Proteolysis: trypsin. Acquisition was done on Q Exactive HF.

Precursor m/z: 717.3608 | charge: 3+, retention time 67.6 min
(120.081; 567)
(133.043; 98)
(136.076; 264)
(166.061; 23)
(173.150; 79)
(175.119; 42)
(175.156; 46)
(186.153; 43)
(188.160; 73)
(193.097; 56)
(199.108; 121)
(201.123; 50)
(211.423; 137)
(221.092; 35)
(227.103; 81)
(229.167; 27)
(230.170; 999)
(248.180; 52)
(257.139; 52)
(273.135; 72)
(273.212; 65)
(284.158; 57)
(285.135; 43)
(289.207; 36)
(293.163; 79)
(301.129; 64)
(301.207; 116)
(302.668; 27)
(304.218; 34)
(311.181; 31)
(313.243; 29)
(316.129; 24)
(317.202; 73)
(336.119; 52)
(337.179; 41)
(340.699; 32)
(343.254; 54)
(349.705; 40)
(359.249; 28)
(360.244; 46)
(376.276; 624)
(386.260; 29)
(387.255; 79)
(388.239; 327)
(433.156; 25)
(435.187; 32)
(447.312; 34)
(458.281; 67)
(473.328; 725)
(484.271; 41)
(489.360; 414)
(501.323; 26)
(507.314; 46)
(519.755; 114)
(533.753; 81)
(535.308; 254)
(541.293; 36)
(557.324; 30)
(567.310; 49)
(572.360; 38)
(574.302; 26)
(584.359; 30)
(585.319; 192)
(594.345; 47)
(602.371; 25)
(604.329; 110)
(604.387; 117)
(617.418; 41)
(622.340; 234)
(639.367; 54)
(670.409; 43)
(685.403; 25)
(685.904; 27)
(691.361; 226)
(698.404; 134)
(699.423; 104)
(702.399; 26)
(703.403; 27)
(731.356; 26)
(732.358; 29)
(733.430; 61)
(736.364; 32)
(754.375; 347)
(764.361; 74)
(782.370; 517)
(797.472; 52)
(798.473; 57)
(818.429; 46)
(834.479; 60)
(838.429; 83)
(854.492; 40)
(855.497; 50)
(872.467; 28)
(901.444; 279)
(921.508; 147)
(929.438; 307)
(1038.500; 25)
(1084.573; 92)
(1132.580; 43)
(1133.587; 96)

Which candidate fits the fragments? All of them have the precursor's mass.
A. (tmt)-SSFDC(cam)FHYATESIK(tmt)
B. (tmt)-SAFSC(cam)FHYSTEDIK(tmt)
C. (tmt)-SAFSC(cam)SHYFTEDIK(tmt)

Candidate B, (tmt)-SAFSC(cam)FHYSTEDIK(tmt). Matched ions (b and y): 3 for A, 14 for B and 10 for C.

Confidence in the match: almost certain
Fragment matches:
  120.081 imm(F)
  133.043 imm(C(cam))
  136.076 imm(Y)
  230.170 whole tag
  257.139 int(FH-CO)
  273.135 int(HY-CO)
  285.135 int(FH)
  289.207 a1
  301.129 int(HY)
  317.202 b1
  359.249 y1-NH3
  360.244 a2
  376.276 y1
  388.239 b2
  433.156 int(STED)
  489.360 y2
  507.314 a3
  533.753 b7^2+
  535.308 b3
  594.345 a4
  604.329 b4-H2O
  604.387 y3
  622.340 b4
  733.430 y4
  754.375 a5
  764.361 b5-H2O
  782.370 b5
  834.479 y5
  901.444 a6
  921.508 y6
  929.438 b6
  1084.573 y7